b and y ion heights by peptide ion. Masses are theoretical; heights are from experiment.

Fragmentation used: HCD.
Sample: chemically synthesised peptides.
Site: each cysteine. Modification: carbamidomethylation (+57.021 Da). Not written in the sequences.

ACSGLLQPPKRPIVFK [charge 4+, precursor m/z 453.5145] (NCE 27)
m/z=147.113, int=30, label=y1
m/z=232.075, int=190, label=b2
m/z=294.181, int=40, label=y2
m/z=319.107, int=20, label=b3
m/z=361.234, int=70, label=y9(3+)
m/z=441.615, int=50, label=y11(3+)
m/z=479.310, int=90, label=y12(3+)
m/z=489.213, int=70, label=b5
m/z=492.821, int=100, label=y8(2+)
m/z=498.317, int=90, label=y13(3+)
m/z=527.328, int=170, label=y14(3+)
m/z=541.348, int=999, label=y9(2+)
m/z=580.671, int=50, label=y15(3+)
m/z=602.297, int=20, label=b6
m/z=605.377, int=190, label=y10(2+)
m/z=661.919, int=410, label=y11(2+)
m/z=718.461, int=110, label=y12(2+)
m/z=746.972, int=140, label=y13(2+)
m/z=790.488, int=20, label=y14(2+)
m/z=984.635, int=30, label=y8
m/z=1081.688, int=50, label=y9

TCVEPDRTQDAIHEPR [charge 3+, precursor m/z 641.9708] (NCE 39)
m/z=175.119, int=280, label=y1
m/z=262.086, int=460, label=b2
m/z=269.640, int=70, label=y4(2+)
m/z=272.172, int=999, label=y2
m/z=326.182, int=40, label=y5(2+)
m/z=361.154, int=50, label=b3
m/z=401.214, int=70, label=y3
m/z=538.273, int=190, label=y4
m/z=611.818, int=190, label=y10(2+)
m/z=651.357, int=70, label=y5
m/z=669.331, int=50, label=y11(2+)
m/z=717.858, int=529, label=y12(2+)
m/z=722.394, int=310, label=y6
m/z=782.379, int=200, label=y13(2+)
m/z=831.913, int=310, label=y14(2+)
m/z=837.421, int=60, label=y7
m/z=911.929, int=40, label=y15(2+)
m/z=965.480, int=50, label=y8
m/z=1066.528, int=80, label=y9
m/z=1202.511, int=30, label=b10
m/z=1386.632, int=30, label=b12

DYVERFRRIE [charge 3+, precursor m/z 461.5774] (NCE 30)
m/z=279.098, int=700, label=b2
m/z=438.762, int=999, label=y6(2+)
m/z=503.283, int=400, label=y7(2+)
m/z=552.817, int=999, label=y8(2+)
m/z=561.794, int=200, label=b8(2+)
m/z=634.349, int=200, label=y9(2+)
m/z=663.310, int=100, label=b5

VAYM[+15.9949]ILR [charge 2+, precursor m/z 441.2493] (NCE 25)
m/z=171.113, int=410, label=b2
m/z=175.119, int=110, label=y1
m/z=274.665, int=20, label=y4(2+)
m/z=288.203, int=80, label=y2
m/z=334.176, int=50, label=b3
m/z=356.197, int=769, label=y5(2+)
m/z=391.715, int=170, label=y6(2+)
m/z=401.287, int=250, label=y3
m/z=481.212, int=30, label=b4
m/z=548.323, int=390, label=y4
m/z=594.296, int=20, label=b5
m/z=711.386, int=999, label=y5
m/z=782.423, int=849, label=y6

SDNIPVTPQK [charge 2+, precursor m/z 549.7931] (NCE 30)
m/z=147.113, int=30, label=y1
m/z=203.066, int=90, label=b2
m/z=275.171, int=10, label=y2
m/z=317.109, int=350, label=b3
m/z=335.200, int=40, label=y6(2+)
m/z=372.224, int=280, label=y3
m/z=430.193, int=70, label=b4
m/z=473.272, int=80, label=y4
m/z=572.340, int=30, label=y5
m/z=669.393, int=999, label=y6
m/z=782.477, int=40, label=y7
m/z=896.520, int=30, label=y8

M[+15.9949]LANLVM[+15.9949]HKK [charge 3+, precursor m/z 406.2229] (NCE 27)
m/z=147.113, int=330, label=y1
m/z=206.637, int=10, label=y3(2+)
m/z=261.127, int=120, label=b2
m/z=275.208, int=160, label=y2
m/z=280.155, int=150, label=y4(2+)
m/z=329.689, int=120, label=y5(2+)
m/z=332.164, int=60, label=b3
m/z=386.231, int=120, label=y6(2+)
m/z=412.267, int=200, label=y3
m/z=443.252, int=300, label=y7(2+)
m/z=446.207, int=100, label=b4
m/z=478.771, int=999, label=y8(2+)
m/z=535.313, int=310, label=y9(2+)
m/z=559.291, int=739, label=b5
m/z=658.370, int=230, label=y5
m/z=771.455, int=90, label=y6
m/z=885.497, int=40, label=y7

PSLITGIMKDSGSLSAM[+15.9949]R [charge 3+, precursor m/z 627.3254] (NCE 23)
m/z=185.092, int=250, label=b2
m/z=298.176, int=250, label=b3
m/z=411.260, int=250, label=b4
m/z=480.223, int=250, label=y4
m/z=684.834, int=375, label=y13(2+)
m/z=735.358, int=999, label=y14(2+)
m/z=791.900, int=500, label=y15(2+)
m/z=848.442, int=500, label=y16(2+)
m/z=891.958, int=375, label=y17(2+)

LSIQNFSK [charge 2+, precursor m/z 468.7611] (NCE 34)
m/z=147.113, int=110, label=y1
m/z=201.123, int=400, label=b2
m/z=234.145, int=240, label=y2
m/z=368.703, int=60, label=y6(2+)
m/z=381.213, int=270, label=y3
m/z=495.256, int=509, label=y4
m/z=623.315, int=569, label=y5
m/z=736.399, int=619, label=y6
m/z=823.431, int=999, label=y7

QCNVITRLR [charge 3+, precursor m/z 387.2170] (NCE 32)
m/z=175.119, int=390, label=y1
m/z=222.656, int=30, label=y3(2+)
m/z=273.180, int=360, label=y4(2+)
m/z=288.203, int=120, label=y2
m/z=289.096, int=10, label=b2
m/z=329.722, int=829, label=y5(2+)
m/z=379.256, int=500, label=y6(2+)
m/z=436.277, int=999, label=y7(2+)
m/z=444.304, int=20, label=y3
m/z=493.266, int=40, label=b8(2+)
m/z=516.293, int=360, label=y8(2+)
m/z=545.352, int=90, label=y4
m/z=658.436, int=80, label=y5
m/z=757.504, int=10, label=y6

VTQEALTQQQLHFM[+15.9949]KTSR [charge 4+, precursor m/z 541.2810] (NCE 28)
m/z=175.119, int=87, label=y1
m/z=201.123, int=434, label=b2
m/z=262.151, int=43, label=y2
m/z=329.182, int=22, label=b3
m/z=363.199, int=87, label=y3
m/z=393.202, int=43, label=y6(2+)
m/z=458.225, int=87, label=b4
m/z=461.732, int=152, label=y7(2+)
m/z=473.910, int=109, label=y11(3+)
m/z=507.593, int=282, label=y12(3+)
m/z=518.274, int=282, label=y8(2+)
m/z=529.262, int=239, label=b5
m/z=545.287, int=130, label=y13(3+)
m/z=568.966, int=109, label=y14(3+)
m/z=582.303, int=261, label=y9(2+)
m/z=611.981, int=43, label=y15(3+)
m/z=638.329, int=369, label=y5
m/z=642.346, int=152, label=b6
m/z=646.332, int=673, label=y10(2+)
m/z=654.667, int=43, label=y16(3+)
m/z=688.349, int=195, label=y17(3+)
m/z=710.362, int=543, label=y11(2+)
m/z=760.886, int=999, label=y12(2+)
m/z=785.397, int=109, label=y6
m/z=817.428, int=261, label=y13(2+)
m/z=852.946, int=348, label=y14(2+)
m/z=917.467, int=369, label=y15(2+)
m/z=922.456, int=43, label=y7

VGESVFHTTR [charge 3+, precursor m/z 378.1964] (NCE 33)
m/z=157.097, int=100, label=b2
m/z=175.119, int=170, label=y1
m/z=257.640, int=330, label=y4(2+)
m/z=276.167, int=110, label=y2
m/z=286.140, int=40, label=b3
m/z=331.174, int=280, label=y5(2+)
m/z=373.172, int=30, label=b4
m/z=377.214, int=500, label=y3
m/z=380.709, int=60, label=y6(2+)
m/z=424.225, int=140, label=y7(2+)
m/z=479.735, int=70, label=b9(2+)
m/z=488.746, int=20, label=y8(2+)
m/z=514.273, int=749, label=y4
m/z=517.257, int=80, label=y9(2+)
m/z=661.342, int=999, label=y5
m/z=760.410, int=170, label=y6
m/z=847.442, int=310, label=y7

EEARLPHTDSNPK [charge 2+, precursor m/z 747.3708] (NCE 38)
m/z=147.113, int=250, label=y1
m/z=244.166, int=999, label=y2
m/z=259.092, int=100, label=b2
m/z=358.208, int=60, label=y3
m/z=417.217, int=80, label=b7(2+)
m/z=445.241, int=180, label=y4
m/z=467.741, int=80, label=b8(2+)
m/z=486.231, int=270, label=b4
m/z=525.254, int=190, label=b9(2+)
m/z=560.267, int=130, label=y5
m/z=568.770, int=60, label=b10(2+)
m/z=599.315, int=200, label=b5
m/z=618.328, int=90, label=y11(2+)
m/z=625.792, int=130, label=b11(2+)
m/z=661.315, int=80, label=y6
m/z=696.367, int=50, label=b6
m/z=798.374, int=40, label=y7
m/z=833.426, int=180, label=b7
m/z=895.427, int=110, label=y8
m/z=1008.511, int=40, label=y9
m/z=1049.501, int=390, label=b9
m/z=1136.533, int=40, label=b10
m/z=1250.576, int=310, label=b11